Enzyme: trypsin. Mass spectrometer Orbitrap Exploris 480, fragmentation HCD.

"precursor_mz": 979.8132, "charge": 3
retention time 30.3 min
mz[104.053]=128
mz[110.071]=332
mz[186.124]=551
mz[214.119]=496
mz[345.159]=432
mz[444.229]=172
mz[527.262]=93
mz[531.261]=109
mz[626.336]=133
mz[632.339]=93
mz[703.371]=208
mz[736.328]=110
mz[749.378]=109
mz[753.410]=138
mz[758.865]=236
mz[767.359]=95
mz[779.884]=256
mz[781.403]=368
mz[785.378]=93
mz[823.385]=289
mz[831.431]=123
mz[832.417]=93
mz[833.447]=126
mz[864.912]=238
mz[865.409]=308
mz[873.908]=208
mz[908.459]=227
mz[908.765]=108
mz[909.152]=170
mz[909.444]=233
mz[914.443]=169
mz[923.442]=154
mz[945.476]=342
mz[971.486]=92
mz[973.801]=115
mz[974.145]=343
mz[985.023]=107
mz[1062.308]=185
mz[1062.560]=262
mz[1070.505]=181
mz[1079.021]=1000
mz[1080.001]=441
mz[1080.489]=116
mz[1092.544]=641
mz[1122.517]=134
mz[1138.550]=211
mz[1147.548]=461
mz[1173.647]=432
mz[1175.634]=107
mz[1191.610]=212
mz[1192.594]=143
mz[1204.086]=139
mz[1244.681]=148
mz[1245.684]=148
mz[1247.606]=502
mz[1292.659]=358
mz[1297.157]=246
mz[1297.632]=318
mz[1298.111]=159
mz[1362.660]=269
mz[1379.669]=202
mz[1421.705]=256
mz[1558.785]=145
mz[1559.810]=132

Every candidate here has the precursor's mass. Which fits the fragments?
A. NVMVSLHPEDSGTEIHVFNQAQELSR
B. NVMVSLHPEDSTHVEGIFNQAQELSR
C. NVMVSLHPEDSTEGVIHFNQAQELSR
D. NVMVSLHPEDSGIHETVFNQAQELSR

D - NVMVSLHPEDSGIHETVFNQAQELSR.

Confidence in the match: 99%
Assigned peaks:
104.053  imm M
110.071  imm H
186.124  a(2)+
214.119  b(2)+
345.159  b(3)+
444.229  b(4)+
531.261  b(5)+
626.336  b(6)-H2O+
632.339  y(5)+
703.371  y(6)+
753.410  a(7)+
758.865  b(14)++
779.884  y(13)++
781.403  b(7)+
823.385  b(15)++
831.431  y(7)+
864.912  b(16)-H2O++
865.409  b(16)-NH3++
873.908  b(16)++
908.459  y(16)++
914.443  b(17)-H2O++
923.442  b(17)++
945.476  y(8)+
973.801  parent-H2O+++
974.145  parent-NH3+++
1070.505  y(19)-NH3++
1079.021  y(19)++
1092.544  y(9)+
1122.517  b(10)+
1138.550  y(20)-H2O++
1147.548  y(20)++
1191.610  y(10)+
1204.086  y(21)++
1247.606  y(22)++
1292.659  y(11)+
1362.660  y(24)++
1379.669  b(13)+
1421.705  y(12)+
1558.785  y(13)+